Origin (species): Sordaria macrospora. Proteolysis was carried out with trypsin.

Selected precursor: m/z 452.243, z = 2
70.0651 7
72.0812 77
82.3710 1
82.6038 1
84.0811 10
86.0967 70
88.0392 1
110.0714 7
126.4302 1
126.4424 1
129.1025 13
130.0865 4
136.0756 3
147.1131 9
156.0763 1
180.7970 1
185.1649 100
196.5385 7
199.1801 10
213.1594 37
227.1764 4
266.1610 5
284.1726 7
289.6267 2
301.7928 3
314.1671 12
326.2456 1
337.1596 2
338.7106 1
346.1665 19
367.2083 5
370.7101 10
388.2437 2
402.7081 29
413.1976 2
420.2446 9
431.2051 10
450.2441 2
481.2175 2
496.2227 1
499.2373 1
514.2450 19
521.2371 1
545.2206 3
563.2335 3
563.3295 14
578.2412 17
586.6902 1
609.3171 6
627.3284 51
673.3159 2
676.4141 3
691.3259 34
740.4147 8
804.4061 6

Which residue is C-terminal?
Lysine [K].

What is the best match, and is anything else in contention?
VLLM(ox)M(ox)HK 99%

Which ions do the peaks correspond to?
147.1131 = y1, 284.1726 = y2, 431.2051 = y3, 578.2412 = y4, 289.6267 = y4²⁺, 691.3259 = y5, 346.1665 = y5²⁺, 804.4061 = y6, 402.7081 = y6²⁺, 213.1594 = b2, 326.2456 = b3, 129.1025 = y1-H2O, 130.0865 = y1-NH3, 266.1610 = y2-H2O, 367.2083 = y3-CH4SO, 413.1976 = y3-H2O, 514.2450 = y4-CH4SO, 627.3284 = y5-CH4SO, 314.1671 = y5-CH4SO²⁺, 740.4147 = y6-CH4SO, 370.7101 = y6-CH4SO²⁺, 185.1649 = a2, 420.2446 = precursor-CH4SO²⁺, 199.1801 = int(LL-CO), 227.1764 = int(LL), 545.2206 = int(LM(ox)M(ox)H), 72.0812 = V immonium, 84.0811 = K-NH3 immonium, 86.0967 = L/I immonium, 110.0714 = H immonium

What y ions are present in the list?
y1, y2, y3, y4, y5 and y6.

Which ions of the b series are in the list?
b2 and b3.

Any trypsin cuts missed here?
No missed cleavages.

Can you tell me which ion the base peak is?
You are looking at a2 at m/z 185.1649, which corresponds to the first 2 residues (VL), charge 1+, minus CO.